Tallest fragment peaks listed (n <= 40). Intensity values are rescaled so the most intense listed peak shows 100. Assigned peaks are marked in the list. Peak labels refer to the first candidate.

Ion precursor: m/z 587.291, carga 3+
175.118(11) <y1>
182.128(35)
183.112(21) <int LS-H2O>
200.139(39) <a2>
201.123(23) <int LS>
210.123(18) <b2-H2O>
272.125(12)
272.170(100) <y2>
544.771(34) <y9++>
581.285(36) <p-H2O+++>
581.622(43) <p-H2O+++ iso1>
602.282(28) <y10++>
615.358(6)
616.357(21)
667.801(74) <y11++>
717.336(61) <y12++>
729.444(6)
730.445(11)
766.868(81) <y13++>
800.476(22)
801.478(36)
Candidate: QVVVMDLSEDRSEPR (confident)
Formula: C72H122N22O27S
Share of listed intensity explained: 79%
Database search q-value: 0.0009
Order taken from the database: Q1-V2, L7-E13

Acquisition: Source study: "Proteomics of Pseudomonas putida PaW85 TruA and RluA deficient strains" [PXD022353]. The sample was taken from Pseudomonas putida KT2440. Sample conditions: strain: PaW85 (KT2440 isogenic); material: whole cells; genotype: rluA deletion; medium: M9 glucose + casamino acids; time: mid-log phase. Digestion protease: trypsin. Run on LTQ Orbitrap XL.